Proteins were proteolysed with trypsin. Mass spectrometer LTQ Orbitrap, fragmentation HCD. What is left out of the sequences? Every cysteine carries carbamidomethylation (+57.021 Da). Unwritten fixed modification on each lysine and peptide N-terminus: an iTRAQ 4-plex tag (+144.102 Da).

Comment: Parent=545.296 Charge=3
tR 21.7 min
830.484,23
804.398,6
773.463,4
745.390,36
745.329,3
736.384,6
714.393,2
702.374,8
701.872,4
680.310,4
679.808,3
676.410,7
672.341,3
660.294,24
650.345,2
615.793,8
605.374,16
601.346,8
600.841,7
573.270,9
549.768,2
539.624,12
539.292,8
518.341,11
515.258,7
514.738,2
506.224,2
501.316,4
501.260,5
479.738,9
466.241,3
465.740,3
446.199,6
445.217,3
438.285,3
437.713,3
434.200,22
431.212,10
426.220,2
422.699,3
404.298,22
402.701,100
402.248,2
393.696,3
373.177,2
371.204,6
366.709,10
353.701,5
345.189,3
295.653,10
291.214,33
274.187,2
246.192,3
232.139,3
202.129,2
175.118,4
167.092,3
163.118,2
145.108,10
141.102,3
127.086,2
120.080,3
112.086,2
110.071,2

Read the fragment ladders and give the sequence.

The neutral mass is 1632.866 Da for the 3+ precursor at m/z 545.296.

y ions, from the C-terminus, starting at water plus a proton (19.018):
y1 291.214: +272.196 = K(+144.10)
y2 404.298: +113.084 = L/I
y3 518.341: +114.043 = N
y4 605.374: +87.033 = S
y5 676.410: +71.036 = A
y6 773.463: +97.053 = P
y7 830.484: +57.021 = G
The last y ion falls 803.39 short of MH+, which corresponds to an unread stretch

The b-ion series, read from the N-terminus, with a start of 1.007 (one proton):
b1 232.139: +231.132 = S with the terminal +144.10
b3 434.200: +202.061 = a mass that would fit A + M, or D + S
b 804.398: +370.198 = an unread stretch

Together the steps give S<202.061><370.198>GPASNLK, with each open stretch written as its mass. Leu and Ile weigh the same, so both are written L.

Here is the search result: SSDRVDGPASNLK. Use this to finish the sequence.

202.061 = SD (calculated 202.059)
370.198 = RVD (calculated 370.196)
The whole peptide comes to 1632.867 Da, against 1632.866 measured.

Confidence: 99%
Annotated peaks: 291.214 (y1), 404.298 (y2), 518.341 (y3), 605.374 (y4), 676.410 (y5), 773.463 (y6), 830.484 (y7), 600.841 (y10^2), 701.872 (y12^2), 232.139 (b1), 434.200 (b3), 295.653 (b4^2), 345.189 (b5^2), 804.398 (b6), 402.701 (b6^2), 431.212 (b7^2), 479.738 (b8^2), 515.258 (b9^2), 615.793 (b11^2), 672.341 (b12^2), 274.187 (y1-NH3), 501.316 (y3-NH3), 573.270 (b4-NH3), 393.696 (b6-H2O^2), 422.699 (b7-NH3^2), 549.768 (b10-H2O^2), 539.292 (parent-H2O^3), 539.624 (parent-NH3^3), 371.204 (DRV internal), 112.086 (imm(R-NH3)), 145.108 (cleaved tag), 601.346 (y10^2 isotope)